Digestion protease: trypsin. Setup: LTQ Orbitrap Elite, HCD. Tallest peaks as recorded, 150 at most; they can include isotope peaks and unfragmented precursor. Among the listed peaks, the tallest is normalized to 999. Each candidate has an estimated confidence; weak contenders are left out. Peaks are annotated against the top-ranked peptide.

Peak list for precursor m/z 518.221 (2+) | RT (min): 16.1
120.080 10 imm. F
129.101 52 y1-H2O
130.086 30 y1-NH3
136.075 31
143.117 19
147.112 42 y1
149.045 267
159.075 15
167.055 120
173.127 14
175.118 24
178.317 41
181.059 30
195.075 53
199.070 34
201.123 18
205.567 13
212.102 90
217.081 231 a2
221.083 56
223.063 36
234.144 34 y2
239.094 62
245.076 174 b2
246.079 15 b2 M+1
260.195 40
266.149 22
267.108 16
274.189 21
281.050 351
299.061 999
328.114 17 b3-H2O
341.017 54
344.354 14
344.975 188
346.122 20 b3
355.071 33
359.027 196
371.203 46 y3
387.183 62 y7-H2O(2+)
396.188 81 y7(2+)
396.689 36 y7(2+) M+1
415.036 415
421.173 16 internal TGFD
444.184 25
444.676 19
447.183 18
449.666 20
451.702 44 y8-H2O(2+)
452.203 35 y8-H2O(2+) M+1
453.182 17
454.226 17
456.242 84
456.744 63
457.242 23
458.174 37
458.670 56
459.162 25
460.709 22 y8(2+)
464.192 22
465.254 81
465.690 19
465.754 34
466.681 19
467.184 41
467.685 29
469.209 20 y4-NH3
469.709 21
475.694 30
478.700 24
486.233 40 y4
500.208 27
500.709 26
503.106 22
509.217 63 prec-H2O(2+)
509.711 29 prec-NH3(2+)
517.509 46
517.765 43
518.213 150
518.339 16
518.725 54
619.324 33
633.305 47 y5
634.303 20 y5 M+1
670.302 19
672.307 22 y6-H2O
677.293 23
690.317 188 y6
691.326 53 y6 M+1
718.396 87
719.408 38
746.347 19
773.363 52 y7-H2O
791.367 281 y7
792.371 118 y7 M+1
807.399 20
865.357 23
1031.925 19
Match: DETGFDHSK
Conf.: very strong
Modifications: none | Formula: C43H62N12O18 | Calculated monoisotopic mass: 1034.4305 Da | Intensity explained: 29% | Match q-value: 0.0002 | Measured neutral mass: 1034.427 Da | Order not shown by the fragments: none